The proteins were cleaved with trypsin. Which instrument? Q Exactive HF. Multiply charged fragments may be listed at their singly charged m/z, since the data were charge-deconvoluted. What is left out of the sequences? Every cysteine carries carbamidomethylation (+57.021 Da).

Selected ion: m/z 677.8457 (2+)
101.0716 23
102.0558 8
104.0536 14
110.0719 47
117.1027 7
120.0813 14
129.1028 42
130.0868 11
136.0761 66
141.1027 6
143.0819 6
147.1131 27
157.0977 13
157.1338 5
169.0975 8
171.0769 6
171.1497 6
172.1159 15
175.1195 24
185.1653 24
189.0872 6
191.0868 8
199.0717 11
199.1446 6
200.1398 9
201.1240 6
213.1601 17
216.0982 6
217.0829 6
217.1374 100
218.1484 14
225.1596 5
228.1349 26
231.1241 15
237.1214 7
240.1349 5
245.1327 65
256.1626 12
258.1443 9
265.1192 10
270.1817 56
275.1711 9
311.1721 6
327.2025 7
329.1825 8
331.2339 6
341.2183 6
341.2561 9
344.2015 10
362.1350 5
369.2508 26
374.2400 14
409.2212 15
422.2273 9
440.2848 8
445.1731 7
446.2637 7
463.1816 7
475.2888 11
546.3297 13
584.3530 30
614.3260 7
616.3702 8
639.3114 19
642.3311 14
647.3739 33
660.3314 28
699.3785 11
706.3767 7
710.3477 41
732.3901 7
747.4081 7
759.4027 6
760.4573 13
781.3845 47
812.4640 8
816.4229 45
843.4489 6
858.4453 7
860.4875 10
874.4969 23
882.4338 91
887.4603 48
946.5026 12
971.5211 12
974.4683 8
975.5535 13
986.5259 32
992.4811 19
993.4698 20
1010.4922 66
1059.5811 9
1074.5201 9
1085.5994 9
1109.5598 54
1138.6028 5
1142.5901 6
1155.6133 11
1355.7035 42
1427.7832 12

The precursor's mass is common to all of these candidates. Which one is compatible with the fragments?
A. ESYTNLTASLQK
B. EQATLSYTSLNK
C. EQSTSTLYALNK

A

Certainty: 99%
Fragment matches: {"Imm-Q": 101.0716, "a1": 102.0558, "y1-H2O": 129.1028, "y1-NH3": 130.0868, "Imm-Y": 136.0761, "y1": 147.1131, "a2": 189.0872, "b2-H2O": 199.0717, "b2": 217.0829, "y2-NH3": 258.1443, "y2": 275.1711, "b3-H2O": 362.1350, "b4-H2O": 463.1816, "y4": 475.2888, "y5": 546.3297, "y6": 647.3739, "y7": 760.4573, "y8": 874.4969, "y9": 975.5535, "y10": 1138.6028}
Probable second peptide in the scan: MIVQTAATESFR/2 at m/z 677.35, with y1 175.1195, b2 245.1327, b3 344.2015, y3 409.2212, y5 639.3114, y6 710.3477, y7 781.3845, y8 882.4338, y9 1010.4922, y10 1109.5598